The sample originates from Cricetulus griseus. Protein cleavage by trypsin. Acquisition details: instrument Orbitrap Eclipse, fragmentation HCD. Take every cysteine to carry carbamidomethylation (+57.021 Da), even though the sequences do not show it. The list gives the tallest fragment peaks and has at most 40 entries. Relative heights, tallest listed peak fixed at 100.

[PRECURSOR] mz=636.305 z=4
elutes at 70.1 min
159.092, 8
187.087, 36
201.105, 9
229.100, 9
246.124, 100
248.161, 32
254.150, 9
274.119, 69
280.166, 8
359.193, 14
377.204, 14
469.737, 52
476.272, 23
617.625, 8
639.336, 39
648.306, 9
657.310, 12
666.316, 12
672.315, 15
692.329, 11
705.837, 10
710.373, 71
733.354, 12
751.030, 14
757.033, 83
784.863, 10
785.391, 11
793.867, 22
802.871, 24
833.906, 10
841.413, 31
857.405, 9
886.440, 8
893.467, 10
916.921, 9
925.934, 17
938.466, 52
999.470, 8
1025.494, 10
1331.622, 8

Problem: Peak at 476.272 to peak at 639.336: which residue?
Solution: The gap amounts to 163.064; the matching residue is tyrosine (Y) at residue mass 163.063.

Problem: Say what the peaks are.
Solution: immonium W at 159.09; internal PM-CO at 201.11; internal PM at 229.10; a2 at 246.12; y2 at 248.16; b2 at 274.12; y3-H2O at 359.19; y3 at 377.20; y8^2+ at 469.74; y4 at 476.27; y17^3+ at 617.63; y5 at 639.34; y6 at 710.37; y20^3+ at 733.35; y21^3+ at 757.03; b15-H2O^2+ at 793.87; b15^2+ at 802.87; y7 at 841.41; y16^2+ at 857.41; b17^2+ at 916.92; y17^2+ at 925.93; y8 at 938.47; y18^2+ at 999.47; y9 at 1025.49

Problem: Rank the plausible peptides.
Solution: SWASLFHDSKPSSSSPMAYVETK [0.99]